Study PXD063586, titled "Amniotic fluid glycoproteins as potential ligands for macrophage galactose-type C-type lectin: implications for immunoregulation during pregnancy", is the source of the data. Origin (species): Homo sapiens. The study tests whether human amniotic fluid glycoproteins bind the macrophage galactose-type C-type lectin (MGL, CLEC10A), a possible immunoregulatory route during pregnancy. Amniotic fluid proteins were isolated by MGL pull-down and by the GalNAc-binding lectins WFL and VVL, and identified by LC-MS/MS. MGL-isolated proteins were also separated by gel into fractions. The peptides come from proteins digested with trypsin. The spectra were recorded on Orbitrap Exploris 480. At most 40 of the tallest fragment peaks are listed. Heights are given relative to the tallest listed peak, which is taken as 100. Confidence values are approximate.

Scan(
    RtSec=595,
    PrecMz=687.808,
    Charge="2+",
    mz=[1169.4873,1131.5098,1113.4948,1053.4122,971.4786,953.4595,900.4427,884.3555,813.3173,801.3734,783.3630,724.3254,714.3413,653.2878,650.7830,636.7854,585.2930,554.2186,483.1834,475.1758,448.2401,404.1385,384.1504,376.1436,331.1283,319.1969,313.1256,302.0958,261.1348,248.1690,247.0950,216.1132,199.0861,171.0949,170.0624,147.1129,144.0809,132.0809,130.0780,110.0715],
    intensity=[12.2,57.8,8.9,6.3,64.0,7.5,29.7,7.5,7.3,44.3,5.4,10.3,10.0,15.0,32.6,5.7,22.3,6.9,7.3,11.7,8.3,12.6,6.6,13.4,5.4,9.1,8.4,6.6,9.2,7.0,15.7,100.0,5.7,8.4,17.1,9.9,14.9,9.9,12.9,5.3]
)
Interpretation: (+57.02)-WC(+57.02)AVSEHEATK 0.80
Measured neutral mass: 1373.601 Da
Explained peaks: 147.1129 y(1), 319.1969 y(3), 448.2401 y(4), 585.2930 y(5), 714.3413 y(6), 801.3734 y(7), 900.4427 y(8), 971.4786 y(9), 1131.5098 y(10), 404.1385 b(2), 475.1758 b(3), 783.3630 y(7)-H2O, 953.4595 y(9)-H2O, 1113.4948 y(10)-H2O, 216.1132 a(1), 376.1436 a(2), 483.1834 internal-SEHE, 110.0715 immonium H